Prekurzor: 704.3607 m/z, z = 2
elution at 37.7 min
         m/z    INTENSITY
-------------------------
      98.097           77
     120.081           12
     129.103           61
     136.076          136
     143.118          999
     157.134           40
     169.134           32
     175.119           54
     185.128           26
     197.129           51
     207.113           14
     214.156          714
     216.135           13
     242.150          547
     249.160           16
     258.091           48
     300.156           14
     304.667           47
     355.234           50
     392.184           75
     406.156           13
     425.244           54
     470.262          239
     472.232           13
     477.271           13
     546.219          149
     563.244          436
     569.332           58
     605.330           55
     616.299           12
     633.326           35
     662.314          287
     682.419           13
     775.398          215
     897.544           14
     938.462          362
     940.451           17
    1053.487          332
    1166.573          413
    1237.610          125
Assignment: [+57.0215]-LALDYIVPC[+57.0215]MR
How sure: 80%
Precursor neutral mass: 1406.707 Da
Peak labels: 175.119 = y1; 563.244 = y4; 662.314 = y5; 775.398 = y6; 938.462 = y7; 1053.487 = y8; 1166.573 = y9; 1237.610 = y10; 242.150 = b2; 355.234 = b3; 470.262 = b4; 633.326 = b5; 546.219 = y4-NH3; 143.118 = a1; 214.156 = a2; 605.330 = a5; 157.134 = int(AL-CO); 169.134 = int(VP-CO); 185.128 = int(AL); 197.129 = int(VP); 258.091 = int(PC[+57.0215]); 300.156 = int(ALD); 392.184 = int(LDY); 136.076 = immonium Y

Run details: The specimen is from Homo sapiens. GST pull-down from cell lysates; proteins reduced, alkylated and trypsin-digested overnight; peptides desalted and analysed by nanoLC-MS/MS on Easy nLC 1000 coupled to Q Exactive HF. Experimental condition: material: cell lysate GST pull-down; extract: GST affinity purification, tryptic peptides. Digestion enzyme: trypsin. Acquired with HCD fragmentation.